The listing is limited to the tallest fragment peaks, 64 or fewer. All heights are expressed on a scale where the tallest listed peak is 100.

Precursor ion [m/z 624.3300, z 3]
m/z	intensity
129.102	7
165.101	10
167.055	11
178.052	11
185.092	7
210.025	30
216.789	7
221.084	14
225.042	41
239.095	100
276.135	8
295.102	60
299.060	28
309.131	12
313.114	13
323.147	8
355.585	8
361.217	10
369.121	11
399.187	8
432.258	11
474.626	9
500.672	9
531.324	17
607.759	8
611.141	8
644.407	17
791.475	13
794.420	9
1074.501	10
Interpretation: FQPSVDGFTTFIVAVSR - 0.90
Modified residues: none | Molecular formula: C87H131N21O25 | Monoisotopic mass: 1869.9625 Da | Explained intensity: 15% | Cleavages seen: 6 of 16 | Residues whose order the peaks leave open: F1-Q2, P3-T10, V15-R17
Marked peaks: b2 = 276.14 | y3 = 361.22 | y4 = 432.26 | y5 = 531.32 | y6 = 644.41 | y7 = 791.48

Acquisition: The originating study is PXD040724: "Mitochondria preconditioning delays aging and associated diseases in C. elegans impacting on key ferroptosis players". The analysed material came from Caenorhabditis elegans. Proteolytic enzyme: trypsin. Instrument: Q Exactive.